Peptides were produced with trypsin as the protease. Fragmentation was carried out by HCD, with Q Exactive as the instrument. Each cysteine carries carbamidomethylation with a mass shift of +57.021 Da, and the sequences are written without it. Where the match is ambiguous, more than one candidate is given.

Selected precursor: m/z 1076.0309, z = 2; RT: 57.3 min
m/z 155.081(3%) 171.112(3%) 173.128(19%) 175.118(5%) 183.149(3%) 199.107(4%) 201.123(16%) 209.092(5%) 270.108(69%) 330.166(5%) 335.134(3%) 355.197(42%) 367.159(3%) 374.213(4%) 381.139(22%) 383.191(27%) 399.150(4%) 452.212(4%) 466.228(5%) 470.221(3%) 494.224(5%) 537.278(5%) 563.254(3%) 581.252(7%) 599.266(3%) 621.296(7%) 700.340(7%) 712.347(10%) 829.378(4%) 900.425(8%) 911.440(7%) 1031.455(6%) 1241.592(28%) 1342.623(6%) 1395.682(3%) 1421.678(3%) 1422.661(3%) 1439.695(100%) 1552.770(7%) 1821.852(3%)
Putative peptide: SIEPGDIPTPLMAEYYAQR [99%]
Modifications: none; Precursor error: +5.5 ppm; Cleavages seen: 13 of 18; Measured neutral mass: 2150.047 Da
Identified fragments:
* 175.118 = y1+
* 374.213 = y3+
* 537.278 = y4+
* 700.340 = y5+
* 829.378 = y6+
* 900.425 = y7+
* 1031.455 = y8+
* 1241.592 = y10+
* 621.296 = y10++
* 1342.623 = y11+
* 1439.695 = y12+
* 1552.770 = y13+
* 1821.852 = y16+
* 911.440 = y16++
* 201.123 = b2+
* 330.166 = b3+
* 599.266 = b6+
* 712.347 = b7+
* 1421.678 = y12-H2O+
* 1422.661 = y12-NH3+
* 466.228 = b5-H2O+
* 581.252 = b6-H2O+
* 173.128 = a2+
* 155.081 = internal-PG
* 171.112 = internal-PT-CO
* 199.107 = internal-PT
* 270.108 = internal-PGD
* 383.191 = internal-PGDI
* 399.150 = internal-EPGD